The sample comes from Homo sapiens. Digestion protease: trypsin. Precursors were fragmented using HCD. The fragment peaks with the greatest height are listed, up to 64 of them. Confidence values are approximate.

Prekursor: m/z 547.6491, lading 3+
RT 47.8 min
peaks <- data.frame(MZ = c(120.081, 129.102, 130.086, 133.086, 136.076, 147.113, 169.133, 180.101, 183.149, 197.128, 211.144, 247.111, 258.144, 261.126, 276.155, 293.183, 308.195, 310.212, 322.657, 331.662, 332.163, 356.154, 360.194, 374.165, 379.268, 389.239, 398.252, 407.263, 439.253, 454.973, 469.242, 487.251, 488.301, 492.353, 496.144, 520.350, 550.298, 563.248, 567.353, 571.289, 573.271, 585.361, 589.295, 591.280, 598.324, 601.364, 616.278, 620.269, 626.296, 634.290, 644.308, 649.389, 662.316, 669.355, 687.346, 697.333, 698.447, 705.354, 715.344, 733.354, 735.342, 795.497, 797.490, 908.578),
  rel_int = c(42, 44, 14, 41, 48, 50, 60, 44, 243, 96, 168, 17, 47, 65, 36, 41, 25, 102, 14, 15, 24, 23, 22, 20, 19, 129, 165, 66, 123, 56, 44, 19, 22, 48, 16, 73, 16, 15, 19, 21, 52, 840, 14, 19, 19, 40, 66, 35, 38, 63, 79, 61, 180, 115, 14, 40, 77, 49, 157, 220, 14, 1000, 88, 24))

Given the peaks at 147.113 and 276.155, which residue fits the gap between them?
The gap equals 129.042 and corresponds to glutamate (E), which has a residue mass of 129.043.

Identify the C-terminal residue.
Lysine, symbol K.

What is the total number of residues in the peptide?
Number of residues: 16.

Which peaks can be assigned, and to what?
y7 (795.497) | y5 (585.361) | int. LP-CO (183.149) | b8 (733.354) | b7 (662.316) | int. LP (211.144) | y7++ (398.252) | b8-H2O (715.344) | y3 (389.239) | int. PVLE (439.253) | b8-CH4SO (669.355) | int. LPV (310.212) | b2-CH4SO (197.128) | b7-H2O (644.308) | y6 (698.447) | int. PLPVL (520.350) | int. PLPV (407.263) | b2 (261.126) | int. PLPVLE (649.389) | b6-H2O (573.271) | y1 (147.113) | y2-H2O (258.144) | y1-H2O (129.102) | y5++ (293.183) | y2 (276.155) | int. PLP (308.195) | y8 (908.578) | b3 (360.194) | b6 (591.280) | y5-H2O (567.353) | int. M[+15.9949]V (247.111) | y1-NH3 (130.086)

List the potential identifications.
1) LM[+15.9949]VSGSAALPLPVLEK | high

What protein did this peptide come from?
Malonate--CoA ligase ACSF3, mitochondrial (ACSF3, Q4G176), residues 327 to 342.